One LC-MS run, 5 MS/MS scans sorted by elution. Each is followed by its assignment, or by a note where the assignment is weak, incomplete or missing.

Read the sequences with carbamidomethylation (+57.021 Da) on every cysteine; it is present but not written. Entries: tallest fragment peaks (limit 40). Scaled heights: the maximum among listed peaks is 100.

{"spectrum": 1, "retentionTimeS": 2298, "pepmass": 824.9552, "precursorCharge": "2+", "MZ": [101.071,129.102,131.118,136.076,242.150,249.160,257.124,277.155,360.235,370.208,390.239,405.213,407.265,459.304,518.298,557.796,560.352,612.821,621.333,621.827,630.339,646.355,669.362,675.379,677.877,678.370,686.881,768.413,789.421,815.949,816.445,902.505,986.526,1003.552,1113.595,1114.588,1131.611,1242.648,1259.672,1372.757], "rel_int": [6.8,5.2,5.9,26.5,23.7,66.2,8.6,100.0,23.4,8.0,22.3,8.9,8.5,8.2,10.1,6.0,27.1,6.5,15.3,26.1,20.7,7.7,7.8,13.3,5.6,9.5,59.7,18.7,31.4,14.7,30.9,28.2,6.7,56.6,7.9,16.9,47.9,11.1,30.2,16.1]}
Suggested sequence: LYLQQTLNDTVGRK
Estimated probability: 99%
PTMs: none
Share of listed intensity explained: 97%
From protein: Hypoxia-inducible factor 1-alpha inhibitor (HIF1AN, Q9NWT6)
Residues the ladder does not order: G12-K14
Marked peaks: 101.071 imm Q, 129.102 y1-H2O, 136.076 imm Y, 242.150 internal-LQ, 249.160 a2, 257.124 internal-QQ, 277.155 b2, 360.235 y3, 370.208 internal-LQQ, 390.239 b3, 405.213 internal-YLQ, 459.304 y4, 518.298 b4, 557.796 y10-NH3 2+, 560.352 y5, 621.333 y11-H2O 2+, 621.827 y11-NH3 2+, 630.339 y11 2+, 646.355 b5, 675.379 y6, 677.877 y12-H2O 2+, 678.370 y12-NH3 2+, 686.881 y12 2+, 768.413 y13 2+, 789.421 y7, 815.949 parent-H2O 2+, 816.445 parent-NH3 2+, 902.505 y8, 986.526 y9-NH3, 1003.552 y9, 1113.595 y10-H2O, 1114.588 y10-NH3, 1131.611 y10, 1242.648 y11-NH3, 1259.672 y11, 1372.757 y12

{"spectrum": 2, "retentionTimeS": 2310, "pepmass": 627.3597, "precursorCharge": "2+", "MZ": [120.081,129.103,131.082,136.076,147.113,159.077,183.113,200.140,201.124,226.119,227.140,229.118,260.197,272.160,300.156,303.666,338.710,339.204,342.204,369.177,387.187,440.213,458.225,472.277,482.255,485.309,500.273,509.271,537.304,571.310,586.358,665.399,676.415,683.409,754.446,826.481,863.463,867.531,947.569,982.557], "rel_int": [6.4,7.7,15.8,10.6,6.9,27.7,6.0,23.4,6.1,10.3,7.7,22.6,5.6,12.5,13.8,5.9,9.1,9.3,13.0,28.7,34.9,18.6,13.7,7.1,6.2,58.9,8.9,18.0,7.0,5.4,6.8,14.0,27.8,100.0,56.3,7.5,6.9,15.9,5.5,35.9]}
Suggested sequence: SAIDLAPTPQLK
Estimated probability: 99%
PTMs: none
Share of listed intensity explained: 75%
From protein: Poly [ADP-ribose] polymerase tankyrase-2 (TNKS2, Q9H2K2)
Residues the ladder does not order: S1-A2, P9-Q10
Marked peaks: 129.103 y1-H2O, 131.082 a2, 147.113 y1, 159.077 b2, 201.124 internal-ID-CO, 226.119 internal-PQ, 229.118 internal-ID, 260.197 y2, 272.160 b3, 300.156 internal-AID, 339.204 internal-PQL, 342.204 internal-IDL, 369.177 b4-H2O, 387.187 b4, 472.277 a5, 485.309 y4, 500.273 b5, 537.304 internal-PTPQL, 571.310 b6, 586.358 y5, 665.399 y6-H2O, 683.409 y6, 754.446 y7, 867.531 y8, 982.557 y9

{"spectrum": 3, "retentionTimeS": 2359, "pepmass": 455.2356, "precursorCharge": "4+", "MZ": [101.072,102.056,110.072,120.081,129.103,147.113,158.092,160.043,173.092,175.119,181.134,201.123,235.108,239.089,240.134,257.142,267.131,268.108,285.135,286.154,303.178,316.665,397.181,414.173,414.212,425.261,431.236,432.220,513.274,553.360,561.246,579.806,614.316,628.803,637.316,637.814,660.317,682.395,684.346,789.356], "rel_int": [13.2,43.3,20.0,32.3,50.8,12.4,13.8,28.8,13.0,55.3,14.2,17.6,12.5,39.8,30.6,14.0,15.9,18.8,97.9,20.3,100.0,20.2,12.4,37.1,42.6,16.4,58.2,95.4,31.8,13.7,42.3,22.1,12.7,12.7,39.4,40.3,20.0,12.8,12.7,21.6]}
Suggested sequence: FHEFVEKLQDIQ[Deamidated]QR
Estimated probability: 80%
Next best: FHEFVEKLQ[Deamidated]DIQQR (15%)
From protein: Hypoxia-inducible factor 1-alpha inhibitor (HIF1AN, Q9NWT6)
Marked peaks, assuming the first: 101.072 imm Q, 102.056 imm E, 110.072 imm H, 120.081 imm F, 158.092 y1-NH3, 175.119 y1, 257.142 a2, 285.135 b2, 286.154 y2-NH3, 303.178 y2, 414.173 b3, 414.212 y3-H2O, 432.220 y3, 561.246 b4, 579.806 b9 2+, 628.803 b10-NH3 2+, 637.316 b10 2+, 637.814 b10 2+ 13C, 660.317 b5, 789.356 b6

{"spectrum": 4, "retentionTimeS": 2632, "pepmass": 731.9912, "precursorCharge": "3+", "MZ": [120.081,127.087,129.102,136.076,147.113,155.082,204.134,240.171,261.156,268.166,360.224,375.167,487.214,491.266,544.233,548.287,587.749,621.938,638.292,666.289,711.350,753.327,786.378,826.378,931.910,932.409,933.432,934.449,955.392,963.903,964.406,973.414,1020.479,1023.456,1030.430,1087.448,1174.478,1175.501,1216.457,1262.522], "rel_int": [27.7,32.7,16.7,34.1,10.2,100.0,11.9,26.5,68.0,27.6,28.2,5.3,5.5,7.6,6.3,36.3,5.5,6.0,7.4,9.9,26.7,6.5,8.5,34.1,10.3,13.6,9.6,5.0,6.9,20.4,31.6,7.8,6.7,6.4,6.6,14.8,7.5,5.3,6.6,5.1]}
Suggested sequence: GPIPGYGSGFSSGGM[Oxidation]DYGMVGGK
Estimated probability: 99%
PTMs: oxidation on M15
Share of listed intensity explained: 90%
From protein: Trinucleotide repeat-containing gene 6B protein (TNRC6B, Q9UPQ9)
Residues the ladder does not order: G1-P2, P4-G9, F10-S11
Marked peaks: 120.081 imm F, 127.087 a2, 129.102 y1-H2O, 136.076 imm Y, 147.113 y1, 155.082 b2, 204.134 y2, 240.171 a3, 261.156 y3, 268.166 b3, 360.224 y4, 375.167 internal-PGYG, 487.214 y9 2+, 491.266 y5, 544.233 y11 2+, 548.287 y6, 587.749 y12 2+, 711.350 y7, 786.378 b9, 826.378 y8, 931.910 y20-CH4SO 2+, 932.409 y20-CH4SO 2+ 13C, 963.903 y20 2+, 964.406 y20 2+ 13C, 973.414 y9, 1020.479 b11, 1023.456 y11-CH4SO, 1030.430 y10, 1087.448 y11, 1174.478 y12

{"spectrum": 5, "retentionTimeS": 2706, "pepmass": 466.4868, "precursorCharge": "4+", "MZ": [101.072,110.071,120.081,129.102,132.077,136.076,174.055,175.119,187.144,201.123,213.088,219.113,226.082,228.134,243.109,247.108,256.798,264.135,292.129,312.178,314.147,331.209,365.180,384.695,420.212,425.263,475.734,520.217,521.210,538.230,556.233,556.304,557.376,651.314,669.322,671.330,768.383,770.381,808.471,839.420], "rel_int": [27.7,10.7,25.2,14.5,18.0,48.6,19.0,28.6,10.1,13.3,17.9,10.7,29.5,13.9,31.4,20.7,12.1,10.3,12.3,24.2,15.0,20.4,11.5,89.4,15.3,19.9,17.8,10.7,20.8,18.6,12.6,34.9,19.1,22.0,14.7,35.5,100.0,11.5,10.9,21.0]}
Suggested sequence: QYYTLLNQAPDMLHR
Estimated probability: 99%
PTMs: none
Share of listed intensity explained: 70%
From protein: Ras GTPase-activating protein-binding protein 1 (G3BP1, Q13283)
Residues the ladder does not order: Q1-Y2, Y3-L5, L6-Q8
Marked peaks: 101.072 a1, 110.071 imm H, 136.076 imm Y, 175.119 y1, 213.088 internal-PD, 228.134 internal-LN, 243.109 internal-NQ, 256.798 y6 3+, 264.135 a2, 292.129 b2, 312.178 y2, 314.147 internal-NQA, 384.695 y6 2+, 420.212 y7 2+, 425.263 y3, 475.734 y8-NH3 2+, 538.230 b4-H2O, 556.304 y4, 651.314 b5-H2O, 669.322 b5, 671.330 y5, 768.383 y6, 839.420 y7

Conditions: Species of origin: Homo sapiens. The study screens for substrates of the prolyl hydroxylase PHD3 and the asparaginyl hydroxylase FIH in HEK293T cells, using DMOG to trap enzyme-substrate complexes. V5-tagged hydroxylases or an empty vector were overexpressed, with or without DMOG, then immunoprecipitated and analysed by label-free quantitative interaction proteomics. Recorded for this sample: strain: HEK293T; medium: DMEM with 10% fetal calf serum and 2 mM glutamine; method: Q Exactive, HCD, label-free. Digestion: trypsin. The fragmentation method was HCD.